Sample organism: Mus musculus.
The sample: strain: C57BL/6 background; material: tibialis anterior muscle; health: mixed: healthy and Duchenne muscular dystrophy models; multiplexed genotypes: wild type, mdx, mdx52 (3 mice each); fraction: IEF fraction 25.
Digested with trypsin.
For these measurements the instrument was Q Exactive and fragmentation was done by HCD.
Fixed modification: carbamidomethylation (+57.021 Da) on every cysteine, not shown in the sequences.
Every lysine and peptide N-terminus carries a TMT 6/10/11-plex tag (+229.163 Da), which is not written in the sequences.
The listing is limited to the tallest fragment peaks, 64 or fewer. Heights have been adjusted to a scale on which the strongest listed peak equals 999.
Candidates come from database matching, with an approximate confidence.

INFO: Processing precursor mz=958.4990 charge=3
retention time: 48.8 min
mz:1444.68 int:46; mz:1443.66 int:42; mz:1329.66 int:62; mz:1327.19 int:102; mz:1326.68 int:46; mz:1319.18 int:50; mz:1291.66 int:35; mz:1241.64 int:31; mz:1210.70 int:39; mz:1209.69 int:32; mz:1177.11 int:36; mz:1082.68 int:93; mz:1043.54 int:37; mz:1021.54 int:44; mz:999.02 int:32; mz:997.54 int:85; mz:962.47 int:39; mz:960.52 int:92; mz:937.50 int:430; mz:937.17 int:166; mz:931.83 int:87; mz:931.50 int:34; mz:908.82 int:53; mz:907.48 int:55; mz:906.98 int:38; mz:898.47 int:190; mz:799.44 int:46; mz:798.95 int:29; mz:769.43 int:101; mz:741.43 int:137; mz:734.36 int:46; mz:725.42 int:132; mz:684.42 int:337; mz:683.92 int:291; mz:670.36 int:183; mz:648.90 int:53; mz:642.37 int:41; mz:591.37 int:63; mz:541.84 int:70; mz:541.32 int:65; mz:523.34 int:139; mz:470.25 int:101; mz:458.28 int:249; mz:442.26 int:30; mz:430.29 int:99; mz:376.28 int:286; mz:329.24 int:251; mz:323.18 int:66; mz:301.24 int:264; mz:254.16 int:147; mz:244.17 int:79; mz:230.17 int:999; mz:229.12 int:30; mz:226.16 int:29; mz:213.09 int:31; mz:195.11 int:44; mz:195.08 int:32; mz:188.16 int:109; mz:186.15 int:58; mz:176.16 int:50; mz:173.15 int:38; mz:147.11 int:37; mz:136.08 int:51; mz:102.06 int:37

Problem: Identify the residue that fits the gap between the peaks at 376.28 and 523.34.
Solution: A residue mass of 147.07, that of phenylalanine (F), matches the observed gap of 147.06.

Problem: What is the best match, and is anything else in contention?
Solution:
- VEM(+15.99)EVEVSEDDANVKW(+15.99)FK, probability 0.90

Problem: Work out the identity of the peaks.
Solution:
* 376.28 = y_1
* 523.34 = y_2
* 725.42 = y_3
* 1082.68 = y_4
* 541.84 = y_4 2+
* 591.37 = y_5 2+
* 683.92 = y_7 2+
* 741.43 = y_8 2+
* 798.95 = y_9 2+
* 906.98 = y_11 2+
* 329.24 = b_1
* 458.28 = b_2
* 734.36 = b_4
* 962.47 = b_6
* 898.47 = y_11-NH3 2+
* 541.32 = b_3-CH4SO
* 670.36 = b_4-CH4SO
* 769.43 = b_5-CH4SO
* 997.54 = b_7-CH4SO
* 1443.66 = b_11-CH4SO
* 301.24 = a_1
* 430.29 = a_2
* 937.17 = parent-CH4SO 3+
* 102.06 = E immonium
* 230.17 = cleaved tag
* 684.42 = y_7 2+ isotope
* 907.48 = y_11 2+ isotope
* 937.50 = parent-CH4SO 3+ isotope

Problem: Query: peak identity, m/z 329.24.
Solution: m/z 329.24 is identified as b_1, representing the first residue (V), charge 1+.

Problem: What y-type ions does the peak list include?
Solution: y1, y2, y3, y4, y5, y7, y8, y9 and y11.